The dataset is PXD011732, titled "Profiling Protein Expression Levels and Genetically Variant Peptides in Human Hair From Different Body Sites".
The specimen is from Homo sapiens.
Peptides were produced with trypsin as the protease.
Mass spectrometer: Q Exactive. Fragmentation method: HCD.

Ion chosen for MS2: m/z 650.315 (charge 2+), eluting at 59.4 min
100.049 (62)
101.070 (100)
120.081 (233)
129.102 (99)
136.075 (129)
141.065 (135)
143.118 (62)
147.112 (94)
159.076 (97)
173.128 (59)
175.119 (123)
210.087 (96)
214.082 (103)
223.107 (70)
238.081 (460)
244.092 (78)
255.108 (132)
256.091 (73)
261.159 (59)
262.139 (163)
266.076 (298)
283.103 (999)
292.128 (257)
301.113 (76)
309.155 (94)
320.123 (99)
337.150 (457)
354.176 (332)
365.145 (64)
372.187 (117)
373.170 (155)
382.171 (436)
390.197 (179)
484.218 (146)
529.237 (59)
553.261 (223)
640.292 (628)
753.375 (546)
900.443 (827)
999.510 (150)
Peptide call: E(+57.02)NVFLSYQDK, probability 60%; or (+57.02)-ENVFLSYQDK, probability 10%
Precursor neutral mass: 1298.615 Da
Fragment ions, taking the likeliest candidate: 101.070 Q immonium, 120.081 F immonium, 129.102 y1-H2O+, 136.075 Y immonium, 147.112 y1+, 159.076 a1+, 244.092 int QD, 261.159 int FL, 262.139 y2+, 283.103 b2-H2O+, 292.128 int YQ, 301.113 b2+, 372.187 a3+, 373.170 y3-NH3+, 382.171 b3-H2O+, 390.197 y3+, 529.237 b4-H2O+, 553.261 y4+, 640.292 y5+, 753.375 y6+, 900.443 y7+, 999.510 y8+